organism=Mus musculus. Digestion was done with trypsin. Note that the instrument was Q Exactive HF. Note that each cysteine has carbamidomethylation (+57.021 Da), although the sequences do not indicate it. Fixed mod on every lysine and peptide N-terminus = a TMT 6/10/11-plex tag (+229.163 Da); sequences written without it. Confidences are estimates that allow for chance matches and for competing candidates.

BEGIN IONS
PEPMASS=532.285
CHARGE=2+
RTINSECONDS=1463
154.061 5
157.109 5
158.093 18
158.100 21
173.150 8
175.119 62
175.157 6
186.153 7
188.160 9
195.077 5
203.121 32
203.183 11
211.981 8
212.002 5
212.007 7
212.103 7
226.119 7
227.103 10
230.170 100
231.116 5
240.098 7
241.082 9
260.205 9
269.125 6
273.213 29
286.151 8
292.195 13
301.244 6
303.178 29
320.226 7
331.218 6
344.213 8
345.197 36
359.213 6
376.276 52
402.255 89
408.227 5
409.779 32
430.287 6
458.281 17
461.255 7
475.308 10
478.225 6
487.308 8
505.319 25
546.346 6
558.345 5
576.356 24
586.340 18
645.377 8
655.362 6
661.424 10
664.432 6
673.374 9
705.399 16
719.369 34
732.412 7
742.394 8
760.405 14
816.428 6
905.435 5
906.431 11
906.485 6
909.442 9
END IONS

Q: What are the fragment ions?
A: 157.109 [y1-H2O+], 158.093 [y1-NH3+], 175.119 [y1+], 230.170 [tag ion], 286.151 [y2-H2O+], 345.197 [b1+], 430.287 [a2+], 458.281 [b2+], 478.225 [y4+], 558.345 [a3+], 586.340 [b3+], 645.377 [a4+], 655.362 [b4-H2O+], 673.374 [b4+], 719.369 [y6+], 732.412 [a5+], 742.394 [b5-H2O+], 760.405 [b5+]

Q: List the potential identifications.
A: DLQSSER (0.99)

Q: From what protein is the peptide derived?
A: Serine/arginine repetitive matrix protein 2 (Srrm2, Q8BTI8), residues 2663 to 2669.